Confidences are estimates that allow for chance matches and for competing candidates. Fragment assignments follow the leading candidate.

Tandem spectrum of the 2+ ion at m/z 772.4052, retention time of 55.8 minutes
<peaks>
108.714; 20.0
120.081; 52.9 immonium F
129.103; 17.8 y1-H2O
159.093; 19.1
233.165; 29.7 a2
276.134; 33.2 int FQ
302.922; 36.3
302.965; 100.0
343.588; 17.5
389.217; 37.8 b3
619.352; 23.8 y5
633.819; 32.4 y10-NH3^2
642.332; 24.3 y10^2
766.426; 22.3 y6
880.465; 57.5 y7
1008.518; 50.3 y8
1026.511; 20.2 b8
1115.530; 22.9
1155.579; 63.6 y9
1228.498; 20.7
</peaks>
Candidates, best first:
  IFQFQNFTNTRK	very high
Modifications: none; Mass error: +1.0 ppm; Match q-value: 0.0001; Observed mass: 1542.796 Da; Residues whose order the peaks leave open: I1-F2, N9-K12

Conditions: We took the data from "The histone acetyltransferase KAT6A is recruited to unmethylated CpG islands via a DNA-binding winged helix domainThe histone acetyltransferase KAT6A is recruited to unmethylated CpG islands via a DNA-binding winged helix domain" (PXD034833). The sample derives from Homo sapiens. Sample conditions: strain: HEK293; material: cells; extract: FLAG immunoprecipitation. Enzymatic digestion was performed using trypsin. For these measurements the instrument was Q Exactive HF and fragmentation was done by HCD.